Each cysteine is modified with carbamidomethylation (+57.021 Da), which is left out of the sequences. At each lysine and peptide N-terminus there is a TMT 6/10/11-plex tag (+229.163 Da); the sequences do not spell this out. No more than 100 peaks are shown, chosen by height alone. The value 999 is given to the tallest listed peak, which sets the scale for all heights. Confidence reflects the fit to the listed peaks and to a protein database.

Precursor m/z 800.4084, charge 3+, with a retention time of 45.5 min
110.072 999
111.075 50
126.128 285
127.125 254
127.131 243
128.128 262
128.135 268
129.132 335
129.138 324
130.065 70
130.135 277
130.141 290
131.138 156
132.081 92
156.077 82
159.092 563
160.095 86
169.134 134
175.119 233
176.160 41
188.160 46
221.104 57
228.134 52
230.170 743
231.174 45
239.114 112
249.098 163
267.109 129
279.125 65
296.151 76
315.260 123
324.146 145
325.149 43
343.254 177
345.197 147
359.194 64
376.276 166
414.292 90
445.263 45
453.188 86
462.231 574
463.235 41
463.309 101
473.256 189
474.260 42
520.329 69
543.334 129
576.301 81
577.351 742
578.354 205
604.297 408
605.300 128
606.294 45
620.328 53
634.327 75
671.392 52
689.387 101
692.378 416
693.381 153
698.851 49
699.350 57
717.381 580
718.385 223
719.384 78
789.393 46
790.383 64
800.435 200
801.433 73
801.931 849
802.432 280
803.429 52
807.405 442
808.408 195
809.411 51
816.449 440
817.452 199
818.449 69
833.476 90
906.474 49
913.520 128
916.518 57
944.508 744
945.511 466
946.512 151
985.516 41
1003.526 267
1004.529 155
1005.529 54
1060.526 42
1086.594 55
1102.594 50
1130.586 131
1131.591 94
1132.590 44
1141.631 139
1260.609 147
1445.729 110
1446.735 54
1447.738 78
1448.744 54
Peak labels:
| m/z | ion |
|---|---|
| 376.28 | y1+ |
| 463.31 | y2+ |
| 520.33 | y3+ |
| 577.35 | y4+ |
| 692.38 | y5+ |
| 807.41 | y6+ |
| 906.47 | y7+ |
| 1003.53 | y8+ |
| 345.20 | b1+ |
| 473.26 | b2+ |
| 604.30 | b3+ |
| 717.38 | b4+ |
| 816.45 | b5+ |
| 944.51 | b6+ |
| 1130.59 | b7+ |
| 634.33 | b8++ |
| 698.85 | b9++ |
| 789.39 | y6-H2O+ |
| 790.38 | y6-NH3+ |
| 985.52 | y8-H2O+ |
| 445.26 | a2+ |
| 576.30 | a3+ |
| 689.39 | a4+ |
| 916.52 | a6+ |
| 1102.59 | a7+ |
| 228.13 | internal VQ |
| 239.11 | internal HE-CO |
| 249.10 | internal HE-H2O |
| 267.11 | internal HE |
| 296.15 | internal WH-CO |
| 324.15 | internal WH |
| 453.19 | internal WHE |
| 110.07 | immonium H |
| 159.09 | immonium W |
| 230.17 | intact tag |
| 126.13 | tag reporter |
| 127.13 | tag reporter |
| 127.13 | tag reporter |
| 128.13 | tag reporter |
| 128.14 | tag reporter |
| 129.13 | tag reporter |
| 129.14 | tag reporter |
| 130.14 | tag reporter |
| 130.14 | tag reporter |
| 131.14 | tag reporter |
| 111.08 | immonium H isotope |
| 160.10 | immonium W isotope |
| 231.17 | intact tag isotope |
| 325.15 | internal WH isotope |
| 474.26 | b2+ isotope |
| 578.35 | y4+ isotope |
| 605.30 | b3+ isotope |
| 693.38 | y5+ isotope |
| 699.35 | b9++ isotope |
| 718.39 | b4+ isotope |
| 719.38 | b4+ 2nd isotope |
| 808.41 | y6+ isotope |
| 809.41 | y6+ 2nd isotope |
| 817.45 | b5+ isotope |
| 818.45 | b5+ 2nd isotope |
| 945.51 | b6+ isotope |
| 946.51 | b6+ 2nd isotope |
| 1004.53 | y8+ isotope |
| 1005.53 | y8+ 2nd isotope |
| 1131.59 | b7+ isotope |
| 1132.59 | b7+ 2nd isotope |
Top candidate: DQMLVQWHEPVN(deam)DGGSK
Match confidence: high, 99%
Precursor mass error: +1.7 ppm
Order not fixed by the main ion series: none

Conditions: The analysed material came from Mus musculus. Recorded for this sample: strain: C57BL/6 background; material: tibialis anterior muscle; health: mixed: healthy and Duchenne muscular dystrophy models; multiplexed genotypes: wild type, mdx, mdx52 (3 mice each); fraction: IEF fraction 18. Cleaved with trypsin. Instrument: Q Exactive (fragmentation by HCD).